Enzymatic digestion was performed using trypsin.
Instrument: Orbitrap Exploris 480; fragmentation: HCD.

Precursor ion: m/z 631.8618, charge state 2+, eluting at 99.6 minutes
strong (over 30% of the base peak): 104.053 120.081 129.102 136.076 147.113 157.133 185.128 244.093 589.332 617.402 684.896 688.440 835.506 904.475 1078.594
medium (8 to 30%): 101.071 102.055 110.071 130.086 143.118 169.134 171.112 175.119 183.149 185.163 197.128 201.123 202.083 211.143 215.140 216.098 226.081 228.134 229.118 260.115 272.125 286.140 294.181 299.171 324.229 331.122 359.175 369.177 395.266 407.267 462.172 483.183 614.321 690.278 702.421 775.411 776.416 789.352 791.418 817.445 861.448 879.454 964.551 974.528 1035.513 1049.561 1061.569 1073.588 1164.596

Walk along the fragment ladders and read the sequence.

Converting the precursor at m/z 631.8618 (2+) to neutral mass gives 1261.709 Da.

The y ions, taken from the C-terminus, build up from water plus a proton (19.018):
y1 147.113: +128.095 = K
y2 294.181: +147.068 = F
y3 407.267: +113.086 = L/I
y5 617.402: +210.135 = a gap that fits L/I + P (order open)
y6 688.440: +71.038 = A
y7 835.506: +147.066 = F
y8 964.551: +129.045 = E
y9 1078.594: +114.043 = N
Final y -> MH+: 184.12 = a gap that fits A + L/I (order open)

b series, N-terminal residue first, counted from a proton (1.007):
b2 185.128: +184.121 = a gap that fits A + L/I (order open)
b3 299.171: +114.043 = N

What the steps support is {184.121}NEFA{210.135}LFK; they leave the rest open. Each L may be isoleucine.

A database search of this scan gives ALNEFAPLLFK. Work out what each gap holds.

AL accounts for the 184.121 gap (calc. 184.121).
PL accounts for the 210.135 gap (calc. 210.137).
Peptide mass: 1261.707 Da (calculated).

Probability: 99%
Peak annotations:
ion	m/z
imm. E	102.055
imm. F	120.081
y(1)-H2O	129.102
y(1)-NH3	130.086
y(1)	147.113
a(2)	157.133
b(2)	185.128
y(2)	294.181
b(3)	299.171
int PLL	324.229
int APLL	395.266
y(3)	407.267
y(5)	617.402
y(6)	688.440
y(7)	835.506
y(8)	964.551
y(9)-NH3	1061.569
y(9)	1078.594
Another precursor seems to contribute: SNEMVEVAMSDISNQLK, 3+, precursor 632.30. Ions: b(2) 202.083, y(5) 589.332, b(6) 690.278, y(7) 817.445, y(8) 904.475, y(9) 1035.513